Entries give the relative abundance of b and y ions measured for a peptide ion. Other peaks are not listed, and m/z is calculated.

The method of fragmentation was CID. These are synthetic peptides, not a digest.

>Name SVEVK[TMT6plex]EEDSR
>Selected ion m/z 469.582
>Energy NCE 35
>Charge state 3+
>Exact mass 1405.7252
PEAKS
> 635.263 (29) (y5)
> 616.814 (14) (b9^2)
> 610.820 (100) (y8^2)
> 573.298 (9) (b8^2)
> 546.298 (43) (y7^2)
> 515.785 (13) (b7^2)
> 506.221 (15) (y4)
> 496.764 (48) (y6^2)
> 451.263 (26) (b6^2)
> 415.219 (53) (b4)
> 386.742 (29) (b5^2)
> 377.178 (17) (y3)
> 318.135 (2) (y5^2)
> 316.150 (11) (b3)
> 262.151 (10) (y2)
> 253.614 (1) (y4^2)
> 187.108 (21) (b2)
> 175.119 (12) (y1)

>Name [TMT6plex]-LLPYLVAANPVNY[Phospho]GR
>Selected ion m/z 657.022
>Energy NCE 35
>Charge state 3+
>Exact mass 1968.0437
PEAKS
> 1184.724 (8) (b9)
> 1140.520 (3) (y10)
> 1070.681 (12) (b8)
> 1041.451 (10) (y9)
> 999.644 (10) (b7)
> 970.414 (17) (y8)
> 928.607 (32) (b6)
> 899.377 (51) (y7)
> 829.539 (46) (b5)
> 813.906 (2) (y14^2)
> 785.334 (100) (y6)
> 757.364 (5) (y13^2)
> 716.454 (19) (b4)
> 708.837 (3) (y12^2)
> 688.281 (10) (y5)
> 627.306 (14) (y11^2)
> 589.213 (31) (y4)
> 570.763 (22) (y10^2)
> 553.391 (5) (b3)
> 521.229 (27) (y9^2)
> 485.711 (10) (y8^2)
> 475.170 (12) (y3)
> 456.338 (7) (b2)
> 450.192 (19) (y7^2)
> 393.171 (29) (y6^2)
> 344.644 (3) (y5^2)
> 343.254 (3) (b1)
> 232.140 (2) (y2)

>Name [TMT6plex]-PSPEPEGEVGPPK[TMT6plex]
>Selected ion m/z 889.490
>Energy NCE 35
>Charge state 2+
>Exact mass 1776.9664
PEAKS
> 1451.758 (6) (y12)
> 1402.705 (3) (b12)
> 1364.726 (53) (y11)
> 1305.652 (7) (b11)
> 1267.673 (3) (y10)
> 1208.600 (68) (b10)
> 1151.578 (58) (b9)
> 1138.631 (94) (y9)
> 1052.510 (61) (b8)
> 1041.578 (3) (y8)
> 923.467 (9) (b7)
> 912.535 (40) (y7)
> 866.446 (49) (b6)
> 855.514 (7) (y6)
> 737.403 (3) (b5)
> 726.471 (43) (y5)
> 726.383 (3) (y12^2)
> 682.867 (5) (y11^2)
> 640.350 (91) (b4)
> 627.403 (100) (y4)
> 570.381 (56) (y3)
> 569.819 (7) (y9^2)
> 511.308 (2) (b3)
> 473.328 (24) (y2)
> 414.255 (39) (b2)
> 376.276 (35) (y1)

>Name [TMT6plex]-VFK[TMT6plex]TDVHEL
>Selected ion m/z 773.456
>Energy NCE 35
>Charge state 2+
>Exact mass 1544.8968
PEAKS
> 1217.673 (9) (y8)
> 1148.708 (15) (b6)
> 1070.604 (3) (y7)
> 1049.640 (45) (b5)
> 934.613 (2) (b4)
> 833.565 (3) (b3)
> 713.346 (2) (y6)
> 707.908 (100) (b8^2)
> 643.387 (73) (b7^2)
> 612.299 (2) (y5)
> 609.340 (1) (y8^2)
> 574.858 (16) (b6^2)
> 525.323 (80) (b5^2)
> 497.272 (10) (y4)
> 476.307 (4) (b2)
> 467.810 (1) (b4^2)
> 398.203 (7) (y3)
> 329.239 (5) (b1)
> 249.140 (1) (y4^2)

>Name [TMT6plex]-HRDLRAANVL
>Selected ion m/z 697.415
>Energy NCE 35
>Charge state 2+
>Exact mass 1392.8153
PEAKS
> 871.500 (10) (y8)
> 756.473 (100) (y7)
> 751.441 (1) (b4)
> 643.389 (7) (y6)
> 638.357 (74) (b3)
> 631.868 (24) (b9^2)
> 582.333 (8) (b8^2)
> 525.312 (4) (b7^2)
> 523.330 (6) (b2)
> 489.793 (1) (b6^2)
> 454.275 (5) (b5^2)
> 367.229 (4) (b1)

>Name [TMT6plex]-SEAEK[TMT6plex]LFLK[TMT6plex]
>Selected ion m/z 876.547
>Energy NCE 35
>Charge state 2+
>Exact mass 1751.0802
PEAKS
> 1435.892 (13) (y8)
> 1376.819 (86) (b8)
> 1306.850 (45) (y7)
> 1263.735 (71) (b7)
> 1235.813 (32) (y6)
> 1116.667 (74) (b6)
> 1106.770 (53) (y5)
> 1003.582 (63) (b5)
> 749.512 (56) (y4)
> 718.450 (29) (y8^2)
> 688.913 (55) (b8^2)
> 653.929 (100) (y7^2)
> 646.325 (50) (b4)
> 636.428 (80) (y3)
> 632.371 (54) (b7^2)
> 618.410 (36) (y6^2)
> 558.837 (24) (b6^2)
> 553.889 (69) (y5^2)
> 517.282 (20) (b3)
> 502.295 (12) (b5^2)
> 489.360 (56) (y2)
> 446.245 (34) (b2)
> 376.276 (79) (y1)
> 375.260 (5) (y4^2)
> 317.202 (9) (b1)

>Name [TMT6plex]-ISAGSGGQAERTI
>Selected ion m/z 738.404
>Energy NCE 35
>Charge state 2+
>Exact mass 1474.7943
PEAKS
> 1133.555 (100) (y12)
> 1046.522 (27) (y11)
> 975.485 (41) (y10)
> 958.516 (4) (b9)
> 918.464 (15) (y9)
> 831.432 (31) (y8)
> 774.410 (9) (y7)
> 759.420 (16) (b7)
> 717.389 (16) (y6)
> 702.398 (42) (b6)
> 672.857 (6) (b12^2)
> 645.377 (17) (b5)
> 622.333 (2) (b11^2)
> 589.330 (1) (y5)
> 567.281 (16) (y12^2)
> 558.345 (64) (b4)
> 523.765 (1) (y11^2)
> 518.293 (13) (y4)
> 501.323 (21) (b3)
> 430.286 (29) (b2)
> 416.220 (1) (y8^2)
> 343.254 (40) (b1)

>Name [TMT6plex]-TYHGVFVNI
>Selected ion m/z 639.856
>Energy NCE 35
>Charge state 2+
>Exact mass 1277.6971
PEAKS
> 1033.567 (11) (b7)
> 934.498 (9) (b6)
> 787.430 (23) (b5)
> 785.430 (1) (y7)
> 688.362 (3) (b4)
> 631.340 (14) (b3)
> 574.309 (100) (b8^2)
> 517.287 (23) (b7^2)
> 494.281 (3) (b2)
> 492.282 (4) (y4)
> 467.753 (37) (b6^2)
> 394.219 (25) (b5^2)
> 345.213 (12) (y3)
> 246.145 (5) (y2)

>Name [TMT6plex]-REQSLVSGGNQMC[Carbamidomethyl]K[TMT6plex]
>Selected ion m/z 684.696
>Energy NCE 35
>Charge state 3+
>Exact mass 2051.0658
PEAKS
> 1257.675 (7) (b10)
> 1209.592 (3) (y9)
> 1143.632 (7) (b9)
> 1110.523 (21) (y8)
> 1086.610 (7) (b8)
> 1029.589 (10) (b7)
> 1023.491 (14) (y7)
> 966.470 (7) (y6)
> 942.557 (24) (b6)
> 909.448 (7) (y5)
> 843.489 (17) (b5)
> 838.906 (7) (b13^2)
> 795.405 (21) (y4)
> 769.387 (7) (y12^2)
> 758.891 (24) (b12^2)
> 730.405 (7) (b4)
> 693.370 (69) (b11^2)
> 667.347 (90) (y3)
> 661.842 (7) (y10^2)
> 643.372 (10) (b3)
> 629.341 (69) (b10^2)
> 605.299 (3) (y9^2)
> 572.320 (24) (b9^2)
> 555.765 (7) (y8^2)
> 543.809 (10) (b8^2)
> 536.306 (100) (y2)
> 515.314 (24) (b2)
> 512.249 (3) (y7^2)
> 471.782 (28) (b6^2)
> 455.228 (3) (y5^2)
> 422.248 (21) (b5^2)
> 386.271 (7) (b1)
> 376.276 (38) (y1)
> 365.706 (7) (b4^2)
> 334.177 (3) (y3^2)
> 268.657 (3) (y2^2)
> 258.161 (3) (b2^2)

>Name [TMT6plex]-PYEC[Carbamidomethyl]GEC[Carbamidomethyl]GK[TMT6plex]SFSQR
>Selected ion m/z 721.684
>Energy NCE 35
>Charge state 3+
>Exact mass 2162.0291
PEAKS
> 1198.620 (2) (y8)
> 1182.476 (2) (b8)
> 1125.454 (5) (b7)
> 1038.589 (5) (y7)
> 994.966 (100) (b13^2)
> 981.568 (17) (y6)
> 965.424 (33) (b6)
> 930.937 (14) (b12^2)
> 918.914 (21) (y13^2)
> 887.421 (21) (b11^2)
> 837.382 (24) (y12^2)
> 836.381 (10) (b5)
> 813.886 (21) (b10^2)
> 779.360 (14) (b4)
> 772.861 (60) (y11^2)
> 770.370 (19) (b9^2)
> 692.846 (31) (y10^2)
> 664.335 (10) (y9^2)
> 624.310 (14) (y5)
> 619.329 (40) (b3)
> 599.814 (71) (y8^2)
> 537.278 (7) (y4)
> 519.798 (12) (y7^2)
> 491.288 (5) (y6^2)
> 490.286 (12) (b2)
> 390.210 (7) (y3)
> 303.178 (2) (y2)